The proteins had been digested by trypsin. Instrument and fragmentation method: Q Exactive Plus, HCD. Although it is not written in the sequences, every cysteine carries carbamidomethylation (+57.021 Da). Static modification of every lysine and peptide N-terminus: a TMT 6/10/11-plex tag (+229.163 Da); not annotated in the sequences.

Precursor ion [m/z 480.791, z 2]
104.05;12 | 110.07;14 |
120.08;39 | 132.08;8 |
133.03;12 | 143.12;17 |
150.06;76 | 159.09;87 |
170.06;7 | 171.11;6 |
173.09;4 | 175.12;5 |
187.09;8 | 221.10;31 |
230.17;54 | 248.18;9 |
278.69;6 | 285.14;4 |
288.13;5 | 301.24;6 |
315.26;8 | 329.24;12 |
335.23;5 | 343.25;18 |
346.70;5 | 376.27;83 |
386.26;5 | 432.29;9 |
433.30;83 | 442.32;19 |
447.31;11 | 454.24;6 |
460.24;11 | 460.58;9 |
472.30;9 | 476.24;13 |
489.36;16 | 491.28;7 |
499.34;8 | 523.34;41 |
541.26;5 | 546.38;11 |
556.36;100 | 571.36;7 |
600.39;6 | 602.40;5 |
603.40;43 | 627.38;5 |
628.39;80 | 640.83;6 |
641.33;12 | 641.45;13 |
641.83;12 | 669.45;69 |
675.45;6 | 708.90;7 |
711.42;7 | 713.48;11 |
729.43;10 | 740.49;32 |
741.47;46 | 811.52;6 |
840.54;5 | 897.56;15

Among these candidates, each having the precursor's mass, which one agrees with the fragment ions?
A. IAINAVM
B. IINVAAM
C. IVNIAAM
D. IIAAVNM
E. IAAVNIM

C = IVNIAAM. Match counts for b and y ions: 3 for A, 6 for B, 8 for C, 3 for D and 3 for E.

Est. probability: 99%
Peak identities:
150.06	y1
221.10	y2
343.25	b1
442.32	b2
556.36	b3
669.45	b4
740.49	b5
811.52	b6
315.26	a1
641.45	a4
104.05	Imm-M
230.17	intact tag